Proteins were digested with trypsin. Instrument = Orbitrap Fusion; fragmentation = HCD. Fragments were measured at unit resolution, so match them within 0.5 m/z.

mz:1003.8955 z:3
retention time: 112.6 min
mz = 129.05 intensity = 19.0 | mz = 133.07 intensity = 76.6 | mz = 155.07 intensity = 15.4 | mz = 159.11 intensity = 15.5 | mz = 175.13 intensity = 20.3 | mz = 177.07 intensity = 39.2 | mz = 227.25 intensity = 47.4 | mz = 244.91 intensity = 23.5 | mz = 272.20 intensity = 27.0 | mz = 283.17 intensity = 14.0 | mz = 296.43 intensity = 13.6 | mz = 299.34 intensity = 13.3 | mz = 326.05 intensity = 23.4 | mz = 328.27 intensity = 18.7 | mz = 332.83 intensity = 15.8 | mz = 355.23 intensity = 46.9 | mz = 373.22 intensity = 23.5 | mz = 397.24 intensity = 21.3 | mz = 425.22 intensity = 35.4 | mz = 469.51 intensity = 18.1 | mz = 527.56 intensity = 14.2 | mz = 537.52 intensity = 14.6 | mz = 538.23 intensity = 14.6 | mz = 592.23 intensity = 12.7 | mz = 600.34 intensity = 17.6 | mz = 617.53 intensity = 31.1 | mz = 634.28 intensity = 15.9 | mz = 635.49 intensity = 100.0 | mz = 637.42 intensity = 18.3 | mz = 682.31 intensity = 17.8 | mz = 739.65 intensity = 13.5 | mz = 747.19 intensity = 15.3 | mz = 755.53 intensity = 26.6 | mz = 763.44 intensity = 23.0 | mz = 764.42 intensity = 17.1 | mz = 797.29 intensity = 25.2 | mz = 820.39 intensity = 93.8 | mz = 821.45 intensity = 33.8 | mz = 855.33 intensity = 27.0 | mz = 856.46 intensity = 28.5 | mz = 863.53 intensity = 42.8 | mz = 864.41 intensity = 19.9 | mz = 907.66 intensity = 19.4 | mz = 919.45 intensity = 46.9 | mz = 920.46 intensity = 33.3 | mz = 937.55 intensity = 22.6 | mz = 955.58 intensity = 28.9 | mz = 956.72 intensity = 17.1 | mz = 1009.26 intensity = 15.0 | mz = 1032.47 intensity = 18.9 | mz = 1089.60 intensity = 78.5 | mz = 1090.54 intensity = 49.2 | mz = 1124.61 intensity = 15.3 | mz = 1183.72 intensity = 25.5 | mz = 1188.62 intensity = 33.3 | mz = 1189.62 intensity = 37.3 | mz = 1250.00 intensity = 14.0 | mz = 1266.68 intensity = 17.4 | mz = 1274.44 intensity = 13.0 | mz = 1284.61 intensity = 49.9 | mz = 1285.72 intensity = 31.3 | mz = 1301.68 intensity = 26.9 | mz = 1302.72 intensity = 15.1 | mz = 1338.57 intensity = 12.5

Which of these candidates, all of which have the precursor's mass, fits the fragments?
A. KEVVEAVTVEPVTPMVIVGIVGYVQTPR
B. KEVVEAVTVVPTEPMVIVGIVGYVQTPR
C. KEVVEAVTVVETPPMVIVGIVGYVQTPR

Select C (KEVVEAVTVVETPPMVIVGIVGYVQTPR).

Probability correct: 99%
Labelled peaks: 175.13 is y1 | 272.20 is y2 | 355.23 is y3-H2O | 373.22 is y3 | 592.23 is b11^2 | 600.34 is y5 | 755.53 is b7 | 763.44 is y6 | 820.39 is y7 | 821.45 is y7 M+1 | 856.46 is b8 | 863.53 is y16^2 | 919.45 is y8 | 920.46 is y8 M+1 | 937.55 is b9-H2O | 955.58 is b9 | 956.72 is b9 M+1 | 1032.47 is y9 | 1089.60 is y10 | 1090.54 is y10 M+1 | 1124.61 is b22^2 | 1183.72 is b11 | 1188.62 is y11 | 1266.68 is b12-H2O | 1284.61 is b12 | 1285.72 is b12 M+1 | 1301.68 is y12 | 1302.72 is y12 M+1